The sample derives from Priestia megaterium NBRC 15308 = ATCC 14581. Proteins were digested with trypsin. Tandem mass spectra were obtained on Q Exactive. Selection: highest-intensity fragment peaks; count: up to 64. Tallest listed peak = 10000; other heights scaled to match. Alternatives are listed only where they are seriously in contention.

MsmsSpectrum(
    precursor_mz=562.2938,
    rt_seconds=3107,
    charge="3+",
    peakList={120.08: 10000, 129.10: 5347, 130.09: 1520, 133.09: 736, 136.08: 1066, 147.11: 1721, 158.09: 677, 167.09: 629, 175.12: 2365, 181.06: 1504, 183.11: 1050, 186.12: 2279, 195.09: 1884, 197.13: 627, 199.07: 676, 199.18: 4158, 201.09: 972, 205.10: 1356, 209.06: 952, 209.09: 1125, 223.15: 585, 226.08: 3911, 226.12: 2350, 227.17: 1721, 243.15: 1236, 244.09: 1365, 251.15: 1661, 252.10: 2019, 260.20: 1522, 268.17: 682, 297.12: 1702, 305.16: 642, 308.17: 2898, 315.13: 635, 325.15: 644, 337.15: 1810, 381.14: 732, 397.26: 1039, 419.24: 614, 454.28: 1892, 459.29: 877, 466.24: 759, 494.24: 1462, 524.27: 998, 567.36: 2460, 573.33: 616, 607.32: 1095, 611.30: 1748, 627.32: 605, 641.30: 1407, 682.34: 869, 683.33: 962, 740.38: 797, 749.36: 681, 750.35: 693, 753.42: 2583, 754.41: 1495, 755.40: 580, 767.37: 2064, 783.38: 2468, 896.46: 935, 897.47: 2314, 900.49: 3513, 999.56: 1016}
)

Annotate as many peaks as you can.
147.11 = y1 +K, 260.20 = y2 +L, 397.26 = y3 +H, 454.28 = y4 +G, 567.36 = y5 +L, 753.42 = y7 +GE, 900.49 = y8 +F, 999.56 = y9 +V, 244.09 = b2 +EN, 315.13 = b3 +A, 129.10 = y1-H2O, 130.09 = y1-NH3, 226.08 = b2-H2O, 297.12 = b3-H2O, 767.37 = b7-H2O, 308.17 = int(LGH), 120.08 = immonium F

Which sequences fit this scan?
ENAENKVFGELGHLK (confident, 99%)

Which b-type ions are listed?
b2 and b3.

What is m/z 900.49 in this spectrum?
The m/z 900.49 peak is y8, meaning the last 8 residues (FGELGHLK), charge 1+.

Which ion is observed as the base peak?
The ion immonium F gives the peak at m/z 120.08; it corresponds to the immonium ion of phenylalanine.